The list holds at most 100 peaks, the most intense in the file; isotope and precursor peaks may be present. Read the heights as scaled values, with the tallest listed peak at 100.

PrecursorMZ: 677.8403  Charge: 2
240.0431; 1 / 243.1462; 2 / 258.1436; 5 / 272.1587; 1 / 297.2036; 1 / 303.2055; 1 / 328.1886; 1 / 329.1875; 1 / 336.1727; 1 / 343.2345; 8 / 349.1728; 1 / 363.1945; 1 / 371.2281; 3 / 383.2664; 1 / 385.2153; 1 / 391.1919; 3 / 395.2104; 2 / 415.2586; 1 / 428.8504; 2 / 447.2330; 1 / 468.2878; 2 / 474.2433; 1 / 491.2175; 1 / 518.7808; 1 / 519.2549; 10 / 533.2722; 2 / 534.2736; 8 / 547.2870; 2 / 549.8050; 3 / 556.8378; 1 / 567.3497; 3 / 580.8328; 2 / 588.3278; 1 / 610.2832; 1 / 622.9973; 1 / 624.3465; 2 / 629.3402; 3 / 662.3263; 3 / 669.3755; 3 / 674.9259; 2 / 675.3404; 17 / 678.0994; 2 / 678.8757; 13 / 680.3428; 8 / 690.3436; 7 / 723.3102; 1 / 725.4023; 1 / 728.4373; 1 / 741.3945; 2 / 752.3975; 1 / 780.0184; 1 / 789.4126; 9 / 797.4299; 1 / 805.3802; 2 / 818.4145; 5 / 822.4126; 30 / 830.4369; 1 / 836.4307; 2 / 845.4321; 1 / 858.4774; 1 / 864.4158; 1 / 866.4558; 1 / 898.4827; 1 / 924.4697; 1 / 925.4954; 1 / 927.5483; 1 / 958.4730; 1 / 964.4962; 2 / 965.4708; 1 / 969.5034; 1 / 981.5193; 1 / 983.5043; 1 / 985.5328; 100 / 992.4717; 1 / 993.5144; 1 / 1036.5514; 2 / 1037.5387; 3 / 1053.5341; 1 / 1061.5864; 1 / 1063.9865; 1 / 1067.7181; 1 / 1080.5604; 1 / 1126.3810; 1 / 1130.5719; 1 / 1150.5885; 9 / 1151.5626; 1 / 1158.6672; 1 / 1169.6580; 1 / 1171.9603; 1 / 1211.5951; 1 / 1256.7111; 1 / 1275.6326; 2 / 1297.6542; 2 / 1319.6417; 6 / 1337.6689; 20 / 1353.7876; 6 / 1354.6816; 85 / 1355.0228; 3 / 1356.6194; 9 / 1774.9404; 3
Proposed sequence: GFGGK[hydroxyisobutyryl]FGVQTDR
Estimated probability: 90%
Mods: hydroxyisobutyrylation on K5 | Elemental formula: C60H91N17O19 | Calculated mass: 1353.6677 Da | Intensity explained: 40% | Backbone bonds with an ion: 8 of 11 | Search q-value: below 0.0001 | Precursor neutral mass: 1353.666 Da
Ions assigned: 391.1919 is y3, 474.2433 is b9-NH3++, 518.7808 is y8++, 519.2549 is y4, 533.2722 is b5, 547.2870 is y9++, 662.3263 is b6-H2O, 675.3404 is y6, 680.3428 is b6, 805.3802 is y7-NH3, 818.4145 is b8-H2O, 822.4126 is y7, 836.4307 is b8, 964.4962 is b9, 1036.5514 is y8, 1150.5885 is y10, 1297.6542 is y11, 1354.6816 is parent

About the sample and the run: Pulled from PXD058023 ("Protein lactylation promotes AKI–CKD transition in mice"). This one is from Mus musculus. Conditions of this sample: material: kidney. Proteins were cut into peptides with trypsin. Analysis was carried out on timsTOF Pro. Note that fragments of known charge are reported as if singly charged.